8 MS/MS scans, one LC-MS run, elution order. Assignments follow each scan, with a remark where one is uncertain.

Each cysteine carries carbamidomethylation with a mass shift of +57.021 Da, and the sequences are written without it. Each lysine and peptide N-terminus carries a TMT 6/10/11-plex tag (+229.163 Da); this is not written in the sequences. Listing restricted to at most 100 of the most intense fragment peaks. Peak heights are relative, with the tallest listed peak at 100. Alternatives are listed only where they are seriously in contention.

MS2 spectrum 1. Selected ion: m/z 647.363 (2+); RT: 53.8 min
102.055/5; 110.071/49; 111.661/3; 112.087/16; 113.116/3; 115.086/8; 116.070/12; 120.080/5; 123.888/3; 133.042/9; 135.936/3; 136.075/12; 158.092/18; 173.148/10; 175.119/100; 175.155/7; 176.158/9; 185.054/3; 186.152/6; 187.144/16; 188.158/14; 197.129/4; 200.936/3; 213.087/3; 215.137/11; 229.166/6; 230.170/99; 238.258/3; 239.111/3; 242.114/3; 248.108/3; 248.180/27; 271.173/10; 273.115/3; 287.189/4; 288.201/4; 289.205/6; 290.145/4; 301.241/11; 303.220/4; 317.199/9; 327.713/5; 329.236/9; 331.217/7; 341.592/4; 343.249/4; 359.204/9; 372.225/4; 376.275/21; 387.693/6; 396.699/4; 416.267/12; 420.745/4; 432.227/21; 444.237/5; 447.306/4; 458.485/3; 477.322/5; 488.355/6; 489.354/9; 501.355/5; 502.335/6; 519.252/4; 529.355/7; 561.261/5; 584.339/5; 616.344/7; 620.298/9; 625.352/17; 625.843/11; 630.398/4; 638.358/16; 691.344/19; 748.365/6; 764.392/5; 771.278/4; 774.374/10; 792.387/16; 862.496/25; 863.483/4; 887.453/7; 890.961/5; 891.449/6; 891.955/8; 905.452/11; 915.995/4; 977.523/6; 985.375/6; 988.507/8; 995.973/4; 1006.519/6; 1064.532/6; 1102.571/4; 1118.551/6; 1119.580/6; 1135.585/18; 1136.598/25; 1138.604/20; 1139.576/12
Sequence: SDSTATLTIR, 75%
Peaks accounted for: 112.087 R-NH3 immonium; 158.092 y1-NH3; 175.119 y1; 230.170 tag ion; 271.173 y2-NH3; 288.201 y2; 289.205 a1; 317.199 b1; 372.225 y3-NH3; 432.227 b2; 502.335 y4; 519.252 b3; 620.298 b4; 638.358 p-H2O++; 691.344 b5; 764.392 a6; 774.374 b6-H2O; 792.387 b6; 862.496 y8; 887.453 b7-H2O; 977.523 y9; 988.507 b8-H2O; 1006.519 b8

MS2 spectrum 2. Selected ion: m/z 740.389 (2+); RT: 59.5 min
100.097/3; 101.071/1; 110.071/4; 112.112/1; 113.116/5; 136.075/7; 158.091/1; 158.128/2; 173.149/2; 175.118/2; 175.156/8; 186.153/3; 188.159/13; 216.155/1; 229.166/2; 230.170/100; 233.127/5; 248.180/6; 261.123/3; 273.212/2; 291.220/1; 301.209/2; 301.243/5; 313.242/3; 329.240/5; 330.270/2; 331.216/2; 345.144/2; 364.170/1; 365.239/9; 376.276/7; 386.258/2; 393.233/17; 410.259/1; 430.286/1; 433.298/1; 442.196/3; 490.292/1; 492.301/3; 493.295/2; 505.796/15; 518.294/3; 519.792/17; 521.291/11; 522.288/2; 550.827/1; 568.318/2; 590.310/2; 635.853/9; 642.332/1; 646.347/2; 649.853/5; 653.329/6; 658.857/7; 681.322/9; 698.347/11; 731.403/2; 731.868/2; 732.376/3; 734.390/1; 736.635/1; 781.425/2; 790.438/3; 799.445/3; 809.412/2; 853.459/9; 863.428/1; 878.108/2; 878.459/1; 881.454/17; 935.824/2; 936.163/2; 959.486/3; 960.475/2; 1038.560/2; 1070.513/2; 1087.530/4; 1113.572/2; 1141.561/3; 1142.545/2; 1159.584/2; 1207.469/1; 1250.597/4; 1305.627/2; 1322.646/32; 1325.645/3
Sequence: YQCKPYY, 98%
Peaks accounted for: 101.071 Q immonium; 136.075 Y immonium; 230.170 tag ion; 345.144 y2; 365.239 a1; 393.233 b1; 442.196 y3; 493.295 a2; 519.792 b4++; 521.291 b2; 568.318 b5++; 649.853 b6++; 653.329 a3; 681.322 b3; 731.868 p-NH3++; 732.376 p-NH3++ isotope; 799.445 y4; 959.486 y5; 1070.513 y6-NH3

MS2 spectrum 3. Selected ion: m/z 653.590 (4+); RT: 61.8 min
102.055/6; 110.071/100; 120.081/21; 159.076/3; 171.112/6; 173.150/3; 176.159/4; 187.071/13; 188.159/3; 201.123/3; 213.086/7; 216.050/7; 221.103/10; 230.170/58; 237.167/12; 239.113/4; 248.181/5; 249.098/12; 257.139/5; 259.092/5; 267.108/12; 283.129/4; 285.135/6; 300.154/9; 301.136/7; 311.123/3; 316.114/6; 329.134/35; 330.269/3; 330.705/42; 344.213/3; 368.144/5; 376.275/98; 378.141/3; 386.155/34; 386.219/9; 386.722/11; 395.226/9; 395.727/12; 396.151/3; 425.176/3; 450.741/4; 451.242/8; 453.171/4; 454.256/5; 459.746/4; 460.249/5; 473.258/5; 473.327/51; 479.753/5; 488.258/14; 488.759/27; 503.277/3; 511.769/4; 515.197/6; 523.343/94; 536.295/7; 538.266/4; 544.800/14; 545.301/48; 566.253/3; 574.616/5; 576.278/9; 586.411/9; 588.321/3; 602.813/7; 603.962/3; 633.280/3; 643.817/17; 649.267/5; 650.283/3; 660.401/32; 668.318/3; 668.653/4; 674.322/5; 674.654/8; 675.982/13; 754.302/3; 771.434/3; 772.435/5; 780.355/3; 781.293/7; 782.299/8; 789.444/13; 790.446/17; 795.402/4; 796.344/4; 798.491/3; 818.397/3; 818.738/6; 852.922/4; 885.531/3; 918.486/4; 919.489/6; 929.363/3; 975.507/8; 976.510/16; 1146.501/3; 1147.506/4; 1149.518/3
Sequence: NECFLSHKDDSPDLPK, carrying a sodium ion in place of a proton (+21.982 Da) at an undetermined site, 90%
Peaks accounted for: 102.055 E immonium; 110.071 H immonium; 120.081 F immonium; 230.170 tag ion; 237.167 y2++; 344.213 b1; 376.275 y1; 473.258 b2; 473.327 y2; 511.769 y7++; 576.278 b10+++; 586.411 y3; 633.280 b3; 675.982 b13+++; 780.355 b4; 795.402 b9++; 798.491 y5; 885.531 y6

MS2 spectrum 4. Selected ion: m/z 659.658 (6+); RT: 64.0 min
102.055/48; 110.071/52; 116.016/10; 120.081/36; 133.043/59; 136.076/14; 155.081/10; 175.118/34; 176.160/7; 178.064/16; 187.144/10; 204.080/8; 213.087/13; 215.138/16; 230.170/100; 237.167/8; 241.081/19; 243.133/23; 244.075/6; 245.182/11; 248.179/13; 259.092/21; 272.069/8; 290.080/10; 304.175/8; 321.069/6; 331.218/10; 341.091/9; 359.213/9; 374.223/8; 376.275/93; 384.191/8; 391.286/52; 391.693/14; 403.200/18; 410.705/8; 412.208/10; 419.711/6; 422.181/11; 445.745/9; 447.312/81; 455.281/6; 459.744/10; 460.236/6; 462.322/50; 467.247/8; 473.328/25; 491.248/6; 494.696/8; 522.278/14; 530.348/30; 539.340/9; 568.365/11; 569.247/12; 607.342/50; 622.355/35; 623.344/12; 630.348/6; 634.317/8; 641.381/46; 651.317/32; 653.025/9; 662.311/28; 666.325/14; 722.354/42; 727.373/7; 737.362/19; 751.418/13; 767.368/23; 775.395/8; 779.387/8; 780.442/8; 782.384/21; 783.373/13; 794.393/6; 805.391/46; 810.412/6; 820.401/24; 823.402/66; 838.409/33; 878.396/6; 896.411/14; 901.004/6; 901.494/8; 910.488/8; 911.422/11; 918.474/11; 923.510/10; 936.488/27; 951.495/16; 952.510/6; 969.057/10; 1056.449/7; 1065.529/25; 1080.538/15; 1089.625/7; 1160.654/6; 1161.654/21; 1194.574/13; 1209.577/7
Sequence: TCGNIPDLDHGDVKPSVPPYHHGDSVEFSCR as its M+2 isotope, 55%
Peaks accounted for: 102.055 E immonium; 110.071 H immonium; 120.081 F immonium; 133.043 C(cam) immonium; 136.076 Y immonium; 175.118 y1; 230.170 tag ion; 331.218 b1; 422.181 y3; 491.248 b2; 569.247 y4; 634.317 a4; 662.311 b4; 775.395 b5; 1056.449 y9

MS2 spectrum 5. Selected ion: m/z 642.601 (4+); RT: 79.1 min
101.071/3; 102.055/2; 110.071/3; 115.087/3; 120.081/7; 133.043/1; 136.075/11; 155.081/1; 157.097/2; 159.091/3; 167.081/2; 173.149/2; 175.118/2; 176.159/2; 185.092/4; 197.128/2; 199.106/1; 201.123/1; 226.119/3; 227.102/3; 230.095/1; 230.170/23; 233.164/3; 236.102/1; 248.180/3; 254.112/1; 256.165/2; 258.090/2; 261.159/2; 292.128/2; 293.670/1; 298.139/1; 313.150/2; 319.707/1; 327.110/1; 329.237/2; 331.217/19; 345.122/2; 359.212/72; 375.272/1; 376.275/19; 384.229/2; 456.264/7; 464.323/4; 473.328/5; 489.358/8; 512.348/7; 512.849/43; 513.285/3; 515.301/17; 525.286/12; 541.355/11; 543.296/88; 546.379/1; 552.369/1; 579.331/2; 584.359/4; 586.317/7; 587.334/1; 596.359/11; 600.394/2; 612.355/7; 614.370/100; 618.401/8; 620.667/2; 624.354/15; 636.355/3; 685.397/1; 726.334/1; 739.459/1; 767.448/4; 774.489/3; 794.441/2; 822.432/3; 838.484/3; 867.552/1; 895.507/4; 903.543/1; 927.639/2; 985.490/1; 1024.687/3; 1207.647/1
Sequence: TPLPEAGPQSPCSLEGVEIK, 90%
Peaks accounted for: 101.071 Q immonium; 102.055 E immonium; 133.043 C(cam) immonium; 230.170 tag ion; 331.217 b1; 376.275 y1; 489.358 y2; 541.355 b3; 600.394 y3-H2O; 618.401 y3; 767.448 b5; 774.489 y5; 838.484 b6; 895.507 b7; 1207.647 b10

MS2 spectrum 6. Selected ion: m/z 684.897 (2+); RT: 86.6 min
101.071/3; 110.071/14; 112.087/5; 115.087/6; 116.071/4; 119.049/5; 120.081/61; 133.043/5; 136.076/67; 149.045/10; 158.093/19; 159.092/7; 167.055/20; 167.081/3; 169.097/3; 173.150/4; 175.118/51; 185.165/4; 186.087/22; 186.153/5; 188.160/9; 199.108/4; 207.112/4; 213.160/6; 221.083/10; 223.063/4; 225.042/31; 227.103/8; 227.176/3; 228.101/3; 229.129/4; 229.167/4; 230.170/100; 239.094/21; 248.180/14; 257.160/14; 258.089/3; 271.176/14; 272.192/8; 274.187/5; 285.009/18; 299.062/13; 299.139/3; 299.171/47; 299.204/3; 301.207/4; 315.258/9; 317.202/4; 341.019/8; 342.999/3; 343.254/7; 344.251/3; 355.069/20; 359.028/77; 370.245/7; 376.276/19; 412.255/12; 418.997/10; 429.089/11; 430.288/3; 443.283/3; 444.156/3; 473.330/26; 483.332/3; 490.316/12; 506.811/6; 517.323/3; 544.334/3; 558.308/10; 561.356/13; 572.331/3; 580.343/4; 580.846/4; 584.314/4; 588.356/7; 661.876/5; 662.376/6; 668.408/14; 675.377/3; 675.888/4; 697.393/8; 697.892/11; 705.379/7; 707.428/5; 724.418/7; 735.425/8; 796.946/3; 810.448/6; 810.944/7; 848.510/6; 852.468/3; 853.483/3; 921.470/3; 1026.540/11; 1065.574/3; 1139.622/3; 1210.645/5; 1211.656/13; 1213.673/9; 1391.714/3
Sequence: ISSAFLFGAAR, 70%
Peaks accounted for: 112.087 R-NH3 immonium; 120.081 F immonium; 158.093 y1-NH3; 175.118 y1; 229.129 y2-NH3; 230.170 tag ion; 315.258 a1; 343.254 b1; 430.288 b2; 517.323 b3; 588.356 b4; 675.888 p-H2O++; 707.428 a5; 735.425 b5; 848.510 b6; 852.468 y8; 1026.540 y10

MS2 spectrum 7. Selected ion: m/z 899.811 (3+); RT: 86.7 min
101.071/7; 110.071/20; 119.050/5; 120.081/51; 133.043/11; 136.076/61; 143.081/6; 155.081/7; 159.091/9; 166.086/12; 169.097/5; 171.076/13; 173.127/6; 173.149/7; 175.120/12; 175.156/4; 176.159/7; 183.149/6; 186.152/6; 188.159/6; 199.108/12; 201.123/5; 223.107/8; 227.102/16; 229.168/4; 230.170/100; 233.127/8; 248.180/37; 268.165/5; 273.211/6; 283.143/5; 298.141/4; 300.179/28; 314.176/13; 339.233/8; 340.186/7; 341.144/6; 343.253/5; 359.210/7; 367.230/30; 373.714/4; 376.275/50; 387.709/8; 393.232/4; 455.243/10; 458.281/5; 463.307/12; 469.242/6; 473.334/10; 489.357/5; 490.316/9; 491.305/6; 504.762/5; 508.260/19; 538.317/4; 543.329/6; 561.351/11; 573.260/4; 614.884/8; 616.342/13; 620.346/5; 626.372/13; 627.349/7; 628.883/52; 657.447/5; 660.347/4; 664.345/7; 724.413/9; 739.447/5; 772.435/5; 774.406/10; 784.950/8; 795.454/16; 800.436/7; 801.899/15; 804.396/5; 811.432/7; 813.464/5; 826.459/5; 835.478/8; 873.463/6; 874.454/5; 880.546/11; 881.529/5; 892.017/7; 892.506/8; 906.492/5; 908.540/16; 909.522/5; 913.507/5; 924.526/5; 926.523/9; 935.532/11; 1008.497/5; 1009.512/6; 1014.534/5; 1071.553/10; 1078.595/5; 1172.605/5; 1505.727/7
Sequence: unidentified

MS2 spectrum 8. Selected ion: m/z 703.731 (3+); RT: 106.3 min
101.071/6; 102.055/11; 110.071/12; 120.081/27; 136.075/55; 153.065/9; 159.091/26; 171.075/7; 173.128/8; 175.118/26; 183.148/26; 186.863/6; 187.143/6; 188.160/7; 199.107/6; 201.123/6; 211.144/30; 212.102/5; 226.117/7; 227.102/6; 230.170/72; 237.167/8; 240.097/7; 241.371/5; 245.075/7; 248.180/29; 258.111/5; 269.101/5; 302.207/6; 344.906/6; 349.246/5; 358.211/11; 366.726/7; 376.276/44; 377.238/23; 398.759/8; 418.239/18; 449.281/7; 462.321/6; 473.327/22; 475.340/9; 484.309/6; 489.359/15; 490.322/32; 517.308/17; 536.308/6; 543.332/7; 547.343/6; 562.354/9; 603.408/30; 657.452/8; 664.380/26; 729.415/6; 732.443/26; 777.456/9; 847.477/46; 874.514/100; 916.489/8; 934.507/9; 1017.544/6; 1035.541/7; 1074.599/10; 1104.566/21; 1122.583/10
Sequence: FILEDSTSLPLFVGSVR, 99%
Peaks accounted for: 102.055 E immonium; 120.081 F immonium; 173.128 internal-SL-CO; 175.118 y1; 183.148 internal-LP-CO; 201.123 internal-SL; 211.144 internal-LP; 230.170 tag ion; 245.075 internal-ED; 349.246 a1; 358.211 internal-PLF; 377.238 b1; 418.239 y4; 462.321 a2; 490.322 b2; 517.308 y5; 603.408 b3; 664.380 y6; 732.443 b4; 777.456 y7; 847.477 b5; 874.514 y8; 916.489 b6-H2O; 934.507 b6; 1017.544 b7-H2O; 1035.541 b7; 1104.566 b8-H2O; 1122.583 b8

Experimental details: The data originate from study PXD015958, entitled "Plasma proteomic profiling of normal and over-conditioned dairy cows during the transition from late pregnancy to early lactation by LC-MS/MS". Sample species: Bos taurus. The study asks how the plasma proteome of dairy cows changes during the transition from late pregnancy to early lactation, and whether it differs between over-conditioned (high body condition score) and normal cows. Plasma from 5 cows per group at days -49, +7 and +21 relative to calving was measured by TMT 10plex quantitative proteomics, with a pooled internal standard in each plex. Conditions of this sample: strain: Holstein; material: blood plasma. The sample was digested using trypsin. Instrument | Q Exactive Plus.